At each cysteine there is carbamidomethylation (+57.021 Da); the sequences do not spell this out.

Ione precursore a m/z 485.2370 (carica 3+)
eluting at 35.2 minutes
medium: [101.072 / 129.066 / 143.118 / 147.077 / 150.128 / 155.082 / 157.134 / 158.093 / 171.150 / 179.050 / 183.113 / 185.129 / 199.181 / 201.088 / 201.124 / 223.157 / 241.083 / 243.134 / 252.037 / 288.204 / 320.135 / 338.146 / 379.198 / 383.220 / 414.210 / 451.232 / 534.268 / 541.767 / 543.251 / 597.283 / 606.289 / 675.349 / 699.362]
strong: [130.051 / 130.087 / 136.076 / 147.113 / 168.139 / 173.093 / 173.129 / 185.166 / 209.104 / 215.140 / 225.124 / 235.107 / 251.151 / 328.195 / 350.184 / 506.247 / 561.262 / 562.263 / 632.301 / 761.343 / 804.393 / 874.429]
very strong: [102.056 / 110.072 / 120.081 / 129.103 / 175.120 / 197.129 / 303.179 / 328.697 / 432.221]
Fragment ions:
y1 +R: 175.120
y3 +GA: 303.179
y4 +E: 432.221
y5 +E: 561.262
y6 +A: 632.301
y7 +E: 761.343
y8 +L: 874.429
y9++ +H: 506.247
y10++ +A: 541.767
y11++ +E: 606.289
b2 +EL: 243.134
y1-NH3: 158.093
y4-H2O: 414.210
y5-H2O: 543.251
y11-H2O++: 597.283
b2-H2O: 225.124
b5-H2O: 562.263
b6-H2O: 675.349
b7-H2O: 804.393
a1: 102.056
a2: 215.140
int. GA-CO: 101.072
int. GA: 129.066
int. EA-CO: 173.093
int. EA: 201.088
int. AH: 209.104
int. HL-CO: 223.157
int. HL: 251.151
int. EAH-H2O: 320.135
int. EAH: 338.146
int. LEAH: 451.232
imm(H): 110.072
Leading candidate: ELEAHLEAEEGAR
ID confidence: near certain
Modified residues: none
Precursor mass error: +3.2 ppm
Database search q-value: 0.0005
From protein: Myosin-14 (MYH14, Q7Z406)
Position in protein: 971-983
Protein's organism: Homo sapiens
Neutral mass: 1452.689 Da
Cleavage: one end was not made by the enzyme
Order not fixed by the main ion series: E1-L2, G11-A12

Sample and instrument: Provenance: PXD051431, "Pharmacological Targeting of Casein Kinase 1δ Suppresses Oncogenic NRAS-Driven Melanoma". Sample: Homo sapiens. The sample: strain: SK-MEL-103; material: cells; treatment: bait: FLAG-S-NRAS Q61R; extract: tandem affinity purification (anti-FLAG then S-protein). The protease here was trypsin. MS2 spectra: HCD, acquired on Q Exactive.